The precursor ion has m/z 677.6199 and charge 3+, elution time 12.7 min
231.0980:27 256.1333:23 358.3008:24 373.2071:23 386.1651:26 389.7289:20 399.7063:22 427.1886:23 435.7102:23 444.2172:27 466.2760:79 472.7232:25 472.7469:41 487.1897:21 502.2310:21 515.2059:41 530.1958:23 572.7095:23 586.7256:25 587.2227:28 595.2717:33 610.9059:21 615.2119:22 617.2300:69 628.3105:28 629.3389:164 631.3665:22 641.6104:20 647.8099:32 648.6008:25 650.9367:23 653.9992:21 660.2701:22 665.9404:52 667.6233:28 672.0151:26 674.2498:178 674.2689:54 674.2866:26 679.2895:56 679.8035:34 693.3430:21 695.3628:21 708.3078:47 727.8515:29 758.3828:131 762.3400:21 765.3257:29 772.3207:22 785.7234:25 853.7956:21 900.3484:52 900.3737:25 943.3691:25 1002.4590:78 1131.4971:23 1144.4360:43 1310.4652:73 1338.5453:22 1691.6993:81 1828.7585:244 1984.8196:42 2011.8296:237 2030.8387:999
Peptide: SNHYD(cam)PEEDEEYYRK
Match probability: 45%
Close rivals: SNH(cam)YDPEEDEEYYRK, 15%; (cam)-SNHYDPEEDEEYYRK, 15%
Observed mass: 2029.838 Da
Annotated peaks (first sequence): 466.2760 is y3, 629.3389 is y4, 758.3828 is y5, 444.2172 is y6++, 1002.4590 is y7, 1131.4971 is y8, 679.2895 is y10++, 765.3257 is y11++, 674.2498 is b5, 900.3484 is b7, 515.2059 is b8++, 1144.4360 is b9, 572.7095 is b9++, 435.7102 is y6-NH3++, 2030.8387 is precursor, 587.2227 is internal NHYD(cam)

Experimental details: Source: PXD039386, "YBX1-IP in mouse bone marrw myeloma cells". Source organism: Mus musculus. Recorded for this sample: material: bone marrow myeloma cells; treatment: immunoprecipitation with anti-YBX1 antibody; extract: YBX1 immunoprecipitate, in-gel trypsin digest. Protease: trypsin. Run on Q Exactive HF, fragmented with CID.